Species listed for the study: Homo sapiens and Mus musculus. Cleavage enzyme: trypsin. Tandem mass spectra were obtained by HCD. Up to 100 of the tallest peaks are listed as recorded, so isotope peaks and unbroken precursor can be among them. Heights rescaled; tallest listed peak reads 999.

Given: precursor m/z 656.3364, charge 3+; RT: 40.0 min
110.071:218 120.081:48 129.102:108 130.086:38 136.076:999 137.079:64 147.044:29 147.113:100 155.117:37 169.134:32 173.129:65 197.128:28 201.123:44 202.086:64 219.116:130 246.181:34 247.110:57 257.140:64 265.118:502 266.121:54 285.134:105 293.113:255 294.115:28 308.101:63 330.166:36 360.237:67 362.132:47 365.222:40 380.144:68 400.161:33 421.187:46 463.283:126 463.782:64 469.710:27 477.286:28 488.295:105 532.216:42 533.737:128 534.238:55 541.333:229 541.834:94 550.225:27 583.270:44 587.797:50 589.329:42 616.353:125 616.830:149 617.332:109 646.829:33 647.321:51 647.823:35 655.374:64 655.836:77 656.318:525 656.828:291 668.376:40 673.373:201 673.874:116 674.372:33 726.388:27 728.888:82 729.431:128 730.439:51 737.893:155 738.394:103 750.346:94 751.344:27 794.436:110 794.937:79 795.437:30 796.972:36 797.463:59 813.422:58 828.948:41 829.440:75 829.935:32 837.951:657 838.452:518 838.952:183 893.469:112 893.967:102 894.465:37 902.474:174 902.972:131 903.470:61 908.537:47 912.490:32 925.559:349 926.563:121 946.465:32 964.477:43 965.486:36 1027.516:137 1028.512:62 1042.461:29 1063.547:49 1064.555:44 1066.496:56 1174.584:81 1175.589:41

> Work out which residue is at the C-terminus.
Lysine, i.e. K.

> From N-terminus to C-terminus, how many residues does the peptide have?
Number of residues: 16.

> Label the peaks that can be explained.
147.113 → y1 +K
360.237 → y3 +GR
488.295 → y4 +Q
616.353 → y5 +Q
729.431 → y6 +L
365.222 → y6^2+
925.559 → y8 +PV
463.283 → y8^2+
541.333 → y9^2+ +R
616.830 → y10^2+ +C(+47.98)
673.373 → y11^2+ +L
737.893 → y12^2+ +E
794.436 → y13^2+ +L
837.951 → y14^2+ +S
902.474 → y15^2+ +E
293.113 → b2 +YE
380.144 → b3 +S
1042.461 → b8
129.102 → y1-H2O
130.086 → y1-NH3
908.537 → y8-NH3
728.888 → y12-H2O^2+
828.948 → y14-H2O^2+
829.440 → y14-NH3^2+
893.469 → y15-H2O^2+
362.132 → b3-H2O
265.118 → a2
169.134 → internal PV-CO
173.129 → internal SL-CO
197.128 → internal PV
201.123 → internal SL
308.101 → internal C(+47.98)R
330.166 → internal ESL
421.187 → internal LC(+47.98)R
550.225 → internal ELC(+47.98)R
136.076 → imm(Y)
137.079 → imm(Y) 13C
266.121 → a2 13C
294.115 → b2 13C
463.782 → y8^2+ 13C
541.834 → y9^2+ 13C
617.332 → y10^2+ 13C
673.874 → y11^2+ 13C
674.372 → y11^2+ 13C2
730.439 → y6 13C
738.394 → y12^2+ 13C
794.937 → y13^2+ 13C
795.437 → y13^2+ 13C2
829.935 → y14-NH3^2+ 13C
838.452 → y14^2+ 13C
838.952 → y14^2+ 13C2
893.967 → y15-H2O^2+ 13C
894.465 → y15-H2O^2+ 13C2
902.972 → y15^2+ 13C
903.470 → y15^2+ 13C2
926.563 → y8 13C

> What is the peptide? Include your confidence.
1. YESLELC(+47.98)RPVLQQGRK (90%)